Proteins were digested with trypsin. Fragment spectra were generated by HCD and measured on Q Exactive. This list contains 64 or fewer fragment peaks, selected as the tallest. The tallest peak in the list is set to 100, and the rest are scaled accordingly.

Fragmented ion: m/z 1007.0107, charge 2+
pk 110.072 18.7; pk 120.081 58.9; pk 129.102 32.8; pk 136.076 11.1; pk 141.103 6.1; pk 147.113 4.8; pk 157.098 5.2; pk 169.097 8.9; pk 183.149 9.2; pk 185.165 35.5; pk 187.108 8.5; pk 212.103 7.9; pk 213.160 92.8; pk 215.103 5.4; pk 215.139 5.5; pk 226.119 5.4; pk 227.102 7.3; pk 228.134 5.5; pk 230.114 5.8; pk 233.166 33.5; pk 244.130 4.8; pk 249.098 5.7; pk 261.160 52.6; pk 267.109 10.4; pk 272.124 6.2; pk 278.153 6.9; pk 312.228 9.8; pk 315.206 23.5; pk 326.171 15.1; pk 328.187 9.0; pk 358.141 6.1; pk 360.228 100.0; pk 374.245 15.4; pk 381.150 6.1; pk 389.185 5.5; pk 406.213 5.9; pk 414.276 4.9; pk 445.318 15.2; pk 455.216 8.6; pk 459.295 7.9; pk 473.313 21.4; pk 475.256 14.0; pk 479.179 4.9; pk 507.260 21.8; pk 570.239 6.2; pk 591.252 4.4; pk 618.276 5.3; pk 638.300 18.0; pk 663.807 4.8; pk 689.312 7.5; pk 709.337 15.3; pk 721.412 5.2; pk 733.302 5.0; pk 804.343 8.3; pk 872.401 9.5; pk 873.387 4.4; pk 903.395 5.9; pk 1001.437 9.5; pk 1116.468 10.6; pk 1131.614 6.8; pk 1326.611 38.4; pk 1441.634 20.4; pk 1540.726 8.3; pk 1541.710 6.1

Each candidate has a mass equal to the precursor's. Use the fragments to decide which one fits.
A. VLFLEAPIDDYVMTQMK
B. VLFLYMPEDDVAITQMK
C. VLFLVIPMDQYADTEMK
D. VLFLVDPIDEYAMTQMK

The answer is D.

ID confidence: firm
Assigned peaks: 147.11 -> y1 +K, 278.15 -> y2 +M, 406.21 -> y3 +Q, 507.26 -> y4 +T, 638.30 -> y5 +M, 709.34 -> y6 +A, 872.40 -> y7 +Y, 1001.44 -> y8 +E, 1116.47 -> y9 +D, 1326.61 -> y11 +PI, 663.81 -> y11^2, 1441.63 -> y12 +D, 213.16 -> b2 +VL, 360.23 -> b3 +F, 473.31 -> b4 +L, 129.10 -> y1-H2O, 389.19 -> y3-NH3, 185.17 -> a2, 445.32 -> a4, 187.11 -> internal-VD-CO, 212.10 -> internal-TQ-H2O, 215.10 -> internal-VD, 230.11 -> internal-TQ, 233.17 -> internal-LF-CO, 261.16 -> internal-LF, 326.17 -> internal-DPI, 328.19 -> internal-LVD, 374.25 -> internal-LFL, 455.22 -> internal-PIDE, 475.26 -> internal-FLVD, 479.18 -> internal-DEYA, 618.28 -> internal-PIDEY, 689.31 -> internal-PIDEYA, 120.08 -> imm(F), 136.08 -> imm(Y)